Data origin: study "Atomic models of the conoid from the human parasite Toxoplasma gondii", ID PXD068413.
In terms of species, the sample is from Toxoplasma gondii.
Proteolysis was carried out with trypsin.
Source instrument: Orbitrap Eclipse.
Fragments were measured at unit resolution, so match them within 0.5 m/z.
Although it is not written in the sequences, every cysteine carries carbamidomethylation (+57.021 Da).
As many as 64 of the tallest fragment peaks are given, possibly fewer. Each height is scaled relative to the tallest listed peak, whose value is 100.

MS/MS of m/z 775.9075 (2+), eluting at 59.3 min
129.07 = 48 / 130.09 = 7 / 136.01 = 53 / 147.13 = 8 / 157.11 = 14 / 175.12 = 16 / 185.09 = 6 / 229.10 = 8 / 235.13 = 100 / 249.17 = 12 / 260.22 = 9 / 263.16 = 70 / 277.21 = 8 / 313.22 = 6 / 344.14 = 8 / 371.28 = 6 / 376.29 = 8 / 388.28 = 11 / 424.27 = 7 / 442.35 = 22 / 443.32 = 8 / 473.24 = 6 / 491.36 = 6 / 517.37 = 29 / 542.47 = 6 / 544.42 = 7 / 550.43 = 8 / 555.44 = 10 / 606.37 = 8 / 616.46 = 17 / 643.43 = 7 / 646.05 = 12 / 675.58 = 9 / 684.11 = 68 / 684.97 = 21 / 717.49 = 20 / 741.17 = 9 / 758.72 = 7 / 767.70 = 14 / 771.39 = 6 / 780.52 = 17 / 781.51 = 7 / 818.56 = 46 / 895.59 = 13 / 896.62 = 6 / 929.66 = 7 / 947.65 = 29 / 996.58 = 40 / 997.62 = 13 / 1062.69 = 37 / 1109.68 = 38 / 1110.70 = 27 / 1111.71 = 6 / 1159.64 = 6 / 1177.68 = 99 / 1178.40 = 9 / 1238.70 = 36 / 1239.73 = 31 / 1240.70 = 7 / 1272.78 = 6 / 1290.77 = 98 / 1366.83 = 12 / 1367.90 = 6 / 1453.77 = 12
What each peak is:
157.11 y1-H2O or a2
175.12 y1
185.09 b2
313.22 b3
424.27 b4-H2O
442.35 b4
443.32 b4 isotope
550.43 y4
555.44 b5
684.11 y11^2+
771.39 b7
780.52 y6
781.51 y6 isotope
895.59 y7
896.62 y7 isotope
996.58 y8
997.62 y8 isotope
1109.68 y9
1110.70 y9 isotope
1238.70 y10
1239.73 y10 isotope
1366.83 y11
1367.90 y11 isotope
Proposed peptides:
* AIKELTDTELFDR (prob. 99%)
Calculated monoisotopic mass: 1549.7988 Da
Mass error: +1.1 ppm
Matched intensity: 32%
Bonds covered: 8 of 12
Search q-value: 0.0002
Protein: RNA recognition motif-containing protein (TGME49_262620, A0A125YHM2)
Taxon: Toxoplasma gondii
Precursor neutral mass: 1549.800 Da
Stretches of unproven order: A1-I2, T8-E9, L10-D12